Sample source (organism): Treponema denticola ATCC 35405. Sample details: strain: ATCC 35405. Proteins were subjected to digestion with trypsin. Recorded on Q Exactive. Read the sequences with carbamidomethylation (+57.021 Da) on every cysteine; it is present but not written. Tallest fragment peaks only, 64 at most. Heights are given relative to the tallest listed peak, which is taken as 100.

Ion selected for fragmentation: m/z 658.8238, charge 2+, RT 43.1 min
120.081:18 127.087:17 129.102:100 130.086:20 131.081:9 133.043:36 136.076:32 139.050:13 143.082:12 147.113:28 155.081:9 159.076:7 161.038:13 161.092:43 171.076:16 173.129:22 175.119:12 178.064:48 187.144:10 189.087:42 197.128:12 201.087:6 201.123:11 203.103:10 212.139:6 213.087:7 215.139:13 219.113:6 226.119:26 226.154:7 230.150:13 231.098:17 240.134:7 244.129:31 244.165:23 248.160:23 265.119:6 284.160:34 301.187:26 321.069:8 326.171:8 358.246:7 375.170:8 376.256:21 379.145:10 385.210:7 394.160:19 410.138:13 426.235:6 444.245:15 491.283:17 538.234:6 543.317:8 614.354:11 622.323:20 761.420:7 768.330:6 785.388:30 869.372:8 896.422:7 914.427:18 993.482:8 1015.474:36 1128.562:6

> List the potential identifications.
TSLTEYMDKTK
Estimated confidence: secure

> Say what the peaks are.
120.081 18 unknown
127.087 17 unknown
129.102 100 y1-H2O
130.086 20 y1-NH3
131.081 9 unknown
133.043 36 unknown
136.076 32 immonium Y
139.050 13 unknown
143.082 12 unknown
147.113 28 y1
155.081 9 unknown
159.076 7 unknown
161.038 13 unknown
161.092 43 a2
171.076 16 b2-H2O
173.129 22 unknown
175.119 12 unknown
178.064 48 unknown
187.144 10 unknown
189.087 42 b2
197.128 12 unknown
201.087 6 unknown
201.123 11 unknown
203.103 10 unknown
212.139 6 unknown
213.087 7 unknown
215.139 13 unknown
219.113 6 unknown
226.119 26 unknown
226.154 7 unknown
230.150 13 y2-H2O
231.098 17 unknown
240.134 7 unknown
244.129 31 unknown
244.165 23 unknown
248.160 23 y2
265.119 6 unknown
284.160 34 b3-H2O
301.187 26 unknown
321.069 8 unknown
326.171 8 unknown
358.246 7 y3-H2O
375.170 8 int MDK
376.256 21 y3
379.145 10 unknown
385.210 7 b4-H2O
394.160 19 int TEY
410.138 13 int YMD
426.235 6 unknown
444.245 15 unknown
491.283 17 y4
538.234 6 int YMDK
543.317 8 unknown
614.354 11 unknown
622.323 20 y5
761.420 7 unknown
768.330 6 unknown
785.388 30 y6
869.372 8 unknown
896.422 7 y7-H2O
914.427 18 y7
993.482 8 unknown
1015.474 36 y8
1128.562 6 y9

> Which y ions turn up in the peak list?
y1, y2, y3, y4, y5, y6, y7, y8 and y9.

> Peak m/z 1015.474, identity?
Ion: y8. m/z: 1015.474. Corresponds to the last 8 residues (TEYMDKTK), charge 1+.

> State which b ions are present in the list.
b2.